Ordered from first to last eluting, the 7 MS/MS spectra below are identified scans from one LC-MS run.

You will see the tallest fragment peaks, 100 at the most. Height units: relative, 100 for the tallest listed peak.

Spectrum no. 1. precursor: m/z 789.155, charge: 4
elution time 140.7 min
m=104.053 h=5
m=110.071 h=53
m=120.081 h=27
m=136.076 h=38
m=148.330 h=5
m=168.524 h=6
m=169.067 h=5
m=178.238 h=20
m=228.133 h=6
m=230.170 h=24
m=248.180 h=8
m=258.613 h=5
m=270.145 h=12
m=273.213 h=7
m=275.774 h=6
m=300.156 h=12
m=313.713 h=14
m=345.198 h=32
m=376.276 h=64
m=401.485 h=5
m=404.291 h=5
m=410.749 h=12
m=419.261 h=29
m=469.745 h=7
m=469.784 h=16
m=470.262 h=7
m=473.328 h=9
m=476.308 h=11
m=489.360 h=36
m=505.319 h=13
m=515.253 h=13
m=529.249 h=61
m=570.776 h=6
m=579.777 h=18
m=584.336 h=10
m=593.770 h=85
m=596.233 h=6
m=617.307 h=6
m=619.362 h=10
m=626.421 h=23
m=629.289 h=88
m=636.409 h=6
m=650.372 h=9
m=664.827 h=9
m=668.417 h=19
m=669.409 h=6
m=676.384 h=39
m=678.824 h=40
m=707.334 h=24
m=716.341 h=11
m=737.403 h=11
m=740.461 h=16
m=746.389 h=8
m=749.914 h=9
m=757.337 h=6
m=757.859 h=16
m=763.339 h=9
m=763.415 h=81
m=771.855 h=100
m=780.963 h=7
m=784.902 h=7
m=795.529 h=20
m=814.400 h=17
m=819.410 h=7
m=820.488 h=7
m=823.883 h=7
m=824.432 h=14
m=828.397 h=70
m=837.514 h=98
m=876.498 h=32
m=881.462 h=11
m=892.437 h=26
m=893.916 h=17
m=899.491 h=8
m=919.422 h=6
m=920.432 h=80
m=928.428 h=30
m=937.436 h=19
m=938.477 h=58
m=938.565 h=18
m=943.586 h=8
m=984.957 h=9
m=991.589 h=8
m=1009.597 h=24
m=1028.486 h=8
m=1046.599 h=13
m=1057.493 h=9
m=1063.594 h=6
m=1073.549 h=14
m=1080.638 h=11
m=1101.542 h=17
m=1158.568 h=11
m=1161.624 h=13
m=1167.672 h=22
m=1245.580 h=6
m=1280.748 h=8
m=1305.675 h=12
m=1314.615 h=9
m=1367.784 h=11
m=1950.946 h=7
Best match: [TMT6plex]-N[Deamidated]GANEGFHEAVGEIMSLSAATPNHLK[TMT6plex]
P(correct): 98%
Elemental formula: C131[13C]8H219N35[15N]2O44S; Share of listed intensity explained: 64%
Matched peaks:
| m/z | ion |
|---|---|
| 376.28 | y1 |
| 489.36 | y2 |
| 626.42 | y3 |
| 313.71 | y3++ |
| 740.46 | y4 |
| 837.51 | y5 |
| 419.26 | y5++ |
| 938.57 | y6 |
| 469.78 | y6++ |
| 1009.60 | y7 |
| 1080.64 | y8 |
| 1167.67 | y9 |
| 584.34 | y9++ |
| 1280.75 | y10 |
| 1367.78 | y11 |
| 749.91 | y12++ |
| 899.49 | y15++ |
| 345.20 | b1 |
| 716.34 | b5 |
| 920.43 | b7 |
| 1057.49 | b8 |
| 529.25 | b8++ |
| 593.77 | b9++ |
| 629.29 | b10++ |
| 678.82 | b11++ |
| 707.33 | b12++ |
| 771.86 | b13++ |
| 828.40 | b14++ |
| 893.92 | b15++ |
| 937.44 | b16++ |
| 820.49 | y5-NH3 |
| 410.75 | y5-NH3++ |
| 991.59 | y7-H2O |
| 763.34 | b13-NH3++ |
| 928.43 | b16-H2O++ |
| 1028.49 | b18-H2O++ |
| 892.44 | a7 |
| 784.90 | precursor-NH3++++ |
| 228.13 | internal AVG |
| 270.15 | internal ATP |
| 300.16 | internal EAV |
| 104.05 | imm M |
| 110.07 | imm H |
| 120.08 | imm F |
| 230.17 | tag ion |

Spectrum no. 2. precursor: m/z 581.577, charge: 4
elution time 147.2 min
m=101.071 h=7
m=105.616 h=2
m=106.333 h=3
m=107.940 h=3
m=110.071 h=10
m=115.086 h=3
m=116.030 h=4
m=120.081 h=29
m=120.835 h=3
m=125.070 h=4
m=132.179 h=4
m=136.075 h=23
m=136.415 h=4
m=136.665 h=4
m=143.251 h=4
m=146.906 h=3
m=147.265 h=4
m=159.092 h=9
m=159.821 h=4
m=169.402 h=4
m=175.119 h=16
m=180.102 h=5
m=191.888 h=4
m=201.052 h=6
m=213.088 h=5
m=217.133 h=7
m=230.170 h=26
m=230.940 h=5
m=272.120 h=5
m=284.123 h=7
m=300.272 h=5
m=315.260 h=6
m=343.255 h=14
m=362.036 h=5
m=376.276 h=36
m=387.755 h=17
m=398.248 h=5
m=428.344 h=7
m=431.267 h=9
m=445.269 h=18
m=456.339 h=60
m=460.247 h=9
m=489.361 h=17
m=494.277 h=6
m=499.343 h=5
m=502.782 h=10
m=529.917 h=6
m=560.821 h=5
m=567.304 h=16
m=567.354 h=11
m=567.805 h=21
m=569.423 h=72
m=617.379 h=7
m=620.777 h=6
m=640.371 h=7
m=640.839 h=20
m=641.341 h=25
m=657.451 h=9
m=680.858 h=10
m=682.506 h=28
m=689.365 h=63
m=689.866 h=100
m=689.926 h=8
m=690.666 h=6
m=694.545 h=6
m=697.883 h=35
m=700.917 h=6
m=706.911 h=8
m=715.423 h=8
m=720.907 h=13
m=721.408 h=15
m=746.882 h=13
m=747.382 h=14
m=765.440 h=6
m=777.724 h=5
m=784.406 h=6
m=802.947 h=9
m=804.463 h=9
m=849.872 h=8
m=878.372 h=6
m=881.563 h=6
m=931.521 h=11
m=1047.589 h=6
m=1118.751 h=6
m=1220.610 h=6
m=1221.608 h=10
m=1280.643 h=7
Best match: [TMT6plex]-LIILM[Oxidation]DPFEDDLK[TMT6plex]ER via the M+2 peak
P(correct): 99%
Elemental formula: C99[13C]8H175N21[15N]2O31S; Share of listed intensity explained: 54%; Source protein: Long-chain-fatty-acid--CoA ligase (ACSL5, A0ABI7W132); Taxon: Felis catus
Matched peaks:
| m/z | ion |
|---|---|
| 175.12 | y1 |
| 387.76 | y4++ |
| 445.27 | y5++ |
| 502.78 | y6++ |
| 567.30 | y7++ |
| 640.84 | y8++ |
| 689.37 | y9++ |
| 746.88 | y10++ |
| 343.26 | b1 |
| 456.34 | b2 |
| 569.42 | b3 |
| 682.51 | b4 |
| 315.26 | a1 |
| 428.34 | a2 |
| 715.42 | internal DLK[TMT6plex]E |
| 120.08 | imm F |
| 230.17 | tag ion |
| 567.81 | y7++ iso1 |
| 641.34 | y8++ iso1 |
| 689.87 | y9++ iso1 |
| 747.38 | y10++ iso1 |

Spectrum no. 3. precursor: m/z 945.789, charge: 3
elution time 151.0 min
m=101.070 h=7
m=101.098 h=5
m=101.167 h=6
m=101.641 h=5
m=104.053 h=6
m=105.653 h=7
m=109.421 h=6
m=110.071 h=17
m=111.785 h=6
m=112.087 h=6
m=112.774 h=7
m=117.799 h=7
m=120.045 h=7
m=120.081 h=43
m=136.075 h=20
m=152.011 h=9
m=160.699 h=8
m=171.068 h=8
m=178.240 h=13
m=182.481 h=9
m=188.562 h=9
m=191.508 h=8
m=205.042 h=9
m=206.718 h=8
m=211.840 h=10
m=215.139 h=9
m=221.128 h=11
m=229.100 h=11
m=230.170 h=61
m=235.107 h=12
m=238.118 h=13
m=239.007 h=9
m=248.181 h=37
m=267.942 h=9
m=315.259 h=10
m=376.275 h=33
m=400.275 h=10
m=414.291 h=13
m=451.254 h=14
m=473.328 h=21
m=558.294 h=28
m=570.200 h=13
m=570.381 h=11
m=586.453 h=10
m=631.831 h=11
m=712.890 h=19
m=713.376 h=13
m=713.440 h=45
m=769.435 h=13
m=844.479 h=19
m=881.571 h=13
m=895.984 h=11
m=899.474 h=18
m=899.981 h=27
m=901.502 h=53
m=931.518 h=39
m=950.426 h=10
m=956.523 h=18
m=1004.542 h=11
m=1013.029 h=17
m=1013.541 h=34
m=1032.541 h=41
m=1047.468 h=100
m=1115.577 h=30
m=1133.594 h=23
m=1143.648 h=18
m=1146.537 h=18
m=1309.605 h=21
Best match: [TMT6plex]-ALIGEMGMTFSSAYVPSALC[Carbamidomethyl]C[Carbamidomethyl]PSR via the M+1 peak
P(correct): 90%
Elemental formula: C119[13C]4H197N30[15N]O37S4; Share of listed intensity explained: 43%; Source protein: N-acetylglucosamine-6-sulfatase (GNS, A0ABI7XYQ8); Taxon: Felis catus
Matched peaks:
| m/z | ion |
|---|---|
| 950.43 | y8 |
| 1047.47 | y9 |
| 1146.54 | y10 |
| 1309.61 | y11 |
| 414.29 | b2 |
| 713.44 | b5 |
| 844.48 | b6 |
| 901.50 | b7 |
| 1032.54 | b8 |
| 1133.59 | b9 |
| 1115.58 | b9-H2O |
| 1004.54 | a8 |
| 104.05 | imm M |
| 112.09 | imm R-NH3 |
| 120.08 | imm F |
| 136.08 | imm Y |
| 230.17 | tag ion |

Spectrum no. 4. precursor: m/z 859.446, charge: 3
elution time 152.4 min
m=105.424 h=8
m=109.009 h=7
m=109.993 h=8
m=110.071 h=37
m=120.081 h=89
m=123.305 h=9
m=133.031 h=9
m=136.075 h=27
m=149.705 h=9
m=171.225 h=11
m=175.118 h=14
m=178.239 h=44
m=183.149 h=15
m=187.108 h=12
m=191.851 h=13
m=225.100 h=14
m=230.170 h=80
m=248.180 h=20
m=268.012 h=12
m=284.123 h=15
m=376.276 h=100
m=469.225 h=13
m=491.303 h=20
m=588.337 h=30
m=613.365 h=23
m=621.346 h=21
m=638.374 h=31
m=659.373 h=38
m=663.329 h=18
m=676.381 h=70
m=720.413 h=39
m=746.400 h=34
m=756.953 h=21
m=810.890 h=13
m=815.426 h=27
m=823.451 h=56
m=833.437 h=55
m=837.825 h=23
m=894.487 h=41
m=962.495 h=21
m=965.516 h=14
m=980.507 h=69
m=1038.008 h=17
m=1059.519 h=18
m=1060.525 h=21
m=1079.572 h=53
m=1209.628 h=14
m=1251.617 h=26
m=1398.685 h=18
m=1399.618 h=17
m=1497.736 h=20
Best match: [TMT6plex]-MNLASSFVN[Deamidated]GFVNAAFGQDK[TMT6plex]
P(correct): 95%
Elemental formula: C110[13C]8H180N26[15N]2O34S; Share of listed intensity explained: 59%; Source protein: 26S proteasome non-ATPase regulatory subunit 2 (PSMD2, A0ABI7YNY0); Taxon: Felis catus
Matched peaks:
| m/z | ion |
|---|---|
| 376.28 | y1 |
| 491.30 | y2 |
| 676.38 | y4 |
| 823.45 | y5 |
| 894.49 | y6 |
| 965.52 | y7 |
| 588.34 | b3 |
| 659.37 | b4 |
| 746.40 | b5 |
| 833.44 | b6 |
| 980.51 | b7 |
| 1079.57 | b8 |
| 1251.62 | b10 |
| 1398.69 | b11 |
| 815.43 | b6-H2O |
| 962.50 | b7-H2O |
| 120.08 | imm F |
| 230.17 | tag ion |

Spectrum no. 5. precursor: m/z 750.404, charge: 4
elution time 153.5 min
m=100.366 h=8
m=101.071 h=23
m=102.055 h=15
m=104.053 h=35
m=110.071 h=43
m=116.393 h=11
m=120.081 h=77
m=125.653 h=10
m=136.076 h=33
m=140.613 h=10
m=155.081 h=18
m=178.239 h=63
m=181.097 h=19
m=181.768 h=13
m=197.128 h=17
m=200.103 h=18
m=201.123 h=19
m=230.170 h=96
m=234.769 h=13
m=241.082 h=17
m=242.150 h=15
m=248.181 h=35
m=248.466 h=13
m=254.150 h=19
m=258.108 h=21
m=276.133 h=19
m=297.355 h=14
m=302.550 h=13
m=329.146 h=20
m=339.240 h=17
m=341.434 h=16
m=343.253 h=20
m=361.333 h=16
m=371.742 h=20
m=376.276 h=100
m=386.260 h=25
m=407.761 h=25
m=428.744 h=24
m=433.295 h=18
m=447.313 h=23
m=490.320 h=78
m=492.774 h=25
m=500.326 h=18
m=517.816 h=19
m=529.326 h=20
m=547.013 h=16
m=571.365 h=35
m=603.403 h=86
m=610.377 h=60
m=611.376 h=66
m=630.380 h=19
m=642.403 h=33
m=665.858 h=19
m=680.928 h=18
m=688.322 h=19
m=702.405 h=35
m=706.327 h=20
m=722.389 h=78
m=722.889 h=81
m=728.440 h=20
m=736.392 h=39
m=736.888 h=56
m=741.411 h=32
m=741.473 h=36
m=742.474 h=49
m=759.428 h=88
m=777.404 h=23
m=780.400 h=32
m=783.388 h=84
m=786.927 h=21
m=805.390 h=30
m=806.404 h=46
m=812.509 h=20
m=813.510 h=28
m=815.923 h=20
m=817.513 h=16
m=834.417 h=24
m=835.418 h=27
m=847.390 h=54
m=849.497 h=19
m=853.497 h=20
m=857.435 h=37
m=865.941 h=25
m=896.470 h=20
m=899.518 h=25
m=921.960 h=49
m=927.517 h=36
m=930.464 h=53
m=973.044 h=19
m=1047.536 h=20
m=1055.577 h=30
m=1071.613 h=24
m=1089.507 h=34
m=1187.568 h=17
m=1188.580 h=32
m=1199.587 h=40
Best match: [TMT6plex]-LVEMGPAGAQFLGPVIVEIPHFGSM[Oxidation]R via the M+1 peak
P(correct): 90%
Elemental formula: C134[13C]4H218N33[15N]O36S2; Share of listed intensity explained: 27%; Source protein: Ankyrin 3 (ANK3, A0ABI7YPN3); Taxon: Felis catus
Matched peaks:
| m/z | ion |
|---|---|
| 847.39 | y7 |
| 1089.51 | y9 |
| 1188.58 | y10 |
| 343.25 | b1 |
| 571.37 | b3 |
| 702.41 | b4 |
| 759.43 | b5 |
| 927.52 | b7 |
| 1055.58 | b9 |
| 783.39 | y7-CH4SO |
| 896.47 | y8-CH4SO |
| 741.41 | b5-H2O |
| 899.52 | a7 |
| 101.07 | imm Q |
| 102.06 | imm E |
| 104.05 | imm M |
| 110.07 | imm H |
| 120.08 | imm F |
| 230.17 | tag ion |

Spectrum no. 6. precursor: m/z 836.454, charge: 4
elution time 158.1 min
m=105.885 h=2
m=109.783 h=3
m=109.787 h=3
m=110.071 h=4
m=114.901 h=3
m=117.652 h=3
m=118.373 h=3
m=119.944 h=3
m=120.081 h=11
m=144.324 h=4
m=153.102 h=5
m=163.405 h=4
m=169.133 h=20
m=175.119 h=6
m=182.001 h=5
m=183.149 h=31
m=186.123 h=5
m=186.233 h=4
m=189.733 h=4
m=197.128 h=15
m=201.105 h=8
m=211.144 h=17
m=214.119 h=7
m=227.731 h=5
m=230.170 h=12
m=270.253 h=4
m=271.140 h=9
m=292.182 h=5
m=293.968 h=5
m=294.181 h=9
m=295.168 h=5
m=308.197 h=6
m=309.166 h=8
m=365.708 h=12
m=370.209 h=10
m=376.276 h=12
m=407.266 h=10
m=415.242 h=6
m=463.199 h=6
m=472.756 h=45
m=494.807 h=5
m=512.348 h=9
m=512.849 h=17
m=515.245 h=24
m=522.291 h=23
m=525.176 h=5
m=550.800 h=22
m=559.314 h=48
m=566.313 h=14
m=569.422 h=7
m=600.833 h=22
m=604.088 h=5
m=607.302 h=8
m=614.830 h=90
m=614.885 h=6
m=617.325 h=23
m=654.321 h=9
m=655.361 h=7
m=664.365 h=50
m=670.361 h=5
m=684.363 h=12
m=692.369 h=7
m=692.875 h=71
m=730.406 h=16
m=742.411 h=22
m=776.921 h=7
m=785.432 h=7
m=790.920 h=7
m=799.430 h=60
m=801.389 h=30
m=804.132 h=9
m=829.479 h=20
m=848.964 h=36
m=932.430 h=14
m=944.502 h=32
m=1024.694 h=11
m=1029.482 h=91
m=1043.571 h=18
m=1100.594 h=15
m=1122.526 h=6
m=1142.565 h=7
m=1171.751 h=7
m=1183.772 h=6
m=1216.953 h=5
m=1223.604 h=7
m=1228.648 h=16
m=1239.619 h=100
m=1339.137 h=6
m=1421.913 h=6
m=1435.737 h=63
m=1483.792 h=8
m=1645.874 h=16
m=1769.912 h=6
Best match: [TMT6plex]-YSHLVDVGQVGVNVPIPVPLPMFSFTGSR via the M+1 peak
P(correct): 99%
Elemental formula: C152[13C]4H242N37[15N]O41S; Share of listed intensity explained: 77%; Source protein: methylmalonate-semialdehyde dehydrogenase (CoA acylating) (ALDH6A1, A0ABI8AAA9); Taxon: Felis catus
Matched peaks:
| m/z | ion |
|---|---|
| 175.12 | y1 |
| 654.32 | y6 |
| 801.39 | y7 |
| 932.43 | y8 |
| 1029.48 | y9 |
| 515.25 | y9++ |
| 1142.57 | y10 |
| 1239.62 | y11 |
| 1435.74 | y13 |
| 1645.87 | y15 |
| 617.33 | b3 |
| 309.17 | b3++ |
| 730.41 | b4 |
| 365.71 | b4++ |
| 829.48 | b5 |
| 415.24 | b5++ |
| 944.50 | b6 |
| 472.76 | b6++ |
| 1043.57 | b7 |
| 522.29 | b7++ |
| 1100.59 | b8 |
| 550.80 | b8++ |
| 1228.65 | b9 |
| 614.83 | b9++ |
| 664.37 | b10++ |
| 692.88 | b11++ |
| 742.41 | b12++ |
| 799.43 | b13++ |
| 848.96 | b14++ |
| 655.36 | b10-H2O++ |
| 684.36 | b11-NH3++ |
| 790.92 | b13-NH3++ |
| 169.13 | internal VP-CO |
| 183.15 | internal PI-CO |
| 186.12 | internal VN-CO |
| 197.13 | internal VP |
| 211.14 | internal PI |
| 214.12 | internal VN |
| 271.14 | internal GVN |
| 294.18 | internal PVP |
| 308.20 | internal PIP |
| 370.21 | internal VGVN |
| 407.27 | internal VPIP |
| 463.20 | internal PMFS |
| 110.07 | imm H |
| 120.08 | imm F |
| 230.17 | tag ion |

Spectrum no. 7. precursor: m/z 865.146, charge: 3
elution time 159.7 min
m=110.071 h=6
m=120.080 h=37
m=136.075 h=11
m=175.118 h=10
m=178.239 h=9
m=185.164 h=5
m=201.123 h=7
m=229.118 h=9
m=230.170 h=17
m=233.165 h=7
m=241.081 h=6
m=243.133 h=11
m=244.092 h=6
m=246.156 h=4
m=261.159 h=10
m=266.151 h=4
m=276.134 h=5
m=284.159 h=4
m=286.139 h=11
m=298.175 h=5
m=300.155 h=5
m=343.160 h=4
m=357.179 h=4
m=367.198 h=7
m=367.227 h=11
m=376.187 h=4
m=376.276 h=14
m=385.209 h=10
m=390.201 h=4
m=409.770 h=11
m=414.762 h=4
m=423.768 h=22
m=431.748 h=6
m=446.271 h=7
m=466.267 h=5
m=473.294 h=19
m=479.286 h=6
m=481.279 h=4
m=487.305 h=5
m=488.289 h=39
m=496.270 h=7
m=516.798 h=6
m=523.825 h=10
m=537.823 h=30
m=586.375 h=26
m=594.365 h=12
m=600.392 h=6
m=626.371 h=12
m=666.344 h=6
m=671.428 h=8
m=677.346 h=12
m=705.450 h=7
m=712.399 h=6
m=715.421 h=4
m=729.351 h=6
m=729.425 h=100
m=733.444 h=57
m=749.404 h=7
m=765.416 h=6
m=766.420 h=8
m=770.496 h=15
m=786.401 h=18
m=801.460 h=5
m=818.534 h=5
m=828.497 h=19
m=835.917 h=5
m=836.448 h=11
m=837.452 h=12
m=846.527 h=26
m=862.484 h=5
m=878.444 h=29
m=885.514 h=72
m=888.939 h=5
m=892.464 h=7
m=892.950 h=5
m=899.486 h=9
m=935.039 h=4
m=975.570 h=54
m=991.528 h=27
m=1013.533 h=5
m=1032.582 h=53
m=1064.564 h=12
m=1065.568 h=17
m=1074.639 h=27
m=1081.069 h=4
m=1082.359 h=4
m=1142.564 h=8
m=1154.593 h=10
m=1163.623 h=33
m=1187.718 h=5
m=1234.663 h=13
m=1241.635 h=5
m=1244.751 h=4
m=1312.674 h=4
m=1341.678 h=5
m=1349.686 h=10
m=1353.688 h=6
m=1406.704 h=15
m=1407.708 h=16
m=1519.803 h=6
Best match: K[TMT6plex]DLFLEVLGDAMFGVPSVTVAR
P(correct): 99%
Elemental formula: C116[13C]4H194N27[15N]O33S; Share of listed intensity explained: 67%
Matched peaks:
| m/z | ion |
|---|---|
| 175.12 | y1 |
| 246.16 | y2 |
| 446.27 | y4 |
| 729.43 | y7 |
| 828.50 | y8 |
| 885.51 | y9 |
| 1032.58 | y10 |
| 516.80 | y10++ |
| 1163.62 | y11 |
| 1234.66 | y12 |
| 1349.69 | y13 |
| 1406.70 | y14 |
| 1519.80 | y15 |
| 473.29 | b2 |
| 586.38 | b3 |
| 733.44 | b4 |
| 367.23 | b4++ |
| 846.53 | b5 |
| 423.77 | b5++ |
| 975.57 | b6 |
| 488.29 | b6++ |
| 1074.64 | b7 |
| 537.82 | b7++ |
| 1187.72 | b8 |
| 594.37 | b8++ |
| 1244.75 | b9 |
| 712.40 | y7-NH3 |
| 666.34 | y13-H2O++ |
| 414.76 | b5-H2O++ |
| 479.29 | b6-H2O++ |
| 705.45 | a4 |
| 818.53 | a5 |
| 201.12 | internal VT |
| 229.12 | internal DL |
| 233.17 | internal LF-CO |
| 243.13 | internal LE |
| 244.09 | internal GDA |
| 261.16 | internal LF |
| 266.15 | internal VPS-H2O |
| 284.16 | internal VPS |
| 286.14 | internal LGD |
| 357.18 | internal LGDA |
| 376.19 | internal DLF |
| 385.21 | internal VLGD |
| 390.20 | internal FLE |
| 120.08 | imm F |
| 230.17 | tag ion |
| 1407.71 | y14 iso1 |

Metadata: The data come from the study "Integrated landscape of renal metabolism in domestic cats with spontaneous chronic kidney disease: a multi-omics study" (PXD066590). The sample was prepared from Felis catus. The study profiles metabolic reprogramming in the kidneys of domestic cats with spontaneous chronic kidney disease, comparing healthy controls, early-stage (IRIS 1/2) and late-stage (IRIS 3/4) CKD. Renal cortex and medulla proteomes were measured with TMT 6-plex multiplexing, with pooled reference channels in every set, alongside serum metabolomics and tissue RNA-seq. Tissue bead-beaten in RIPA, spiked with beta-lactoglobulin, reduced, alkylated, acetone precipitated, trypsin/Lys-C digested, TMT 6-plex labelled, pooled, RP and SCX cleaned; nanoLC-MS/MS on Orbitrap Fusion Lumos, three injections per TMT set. Experimental condition: material: kidney medulla. The digesting enzyme was trypsin. Instrument | Orbitrap Fusion Lumos.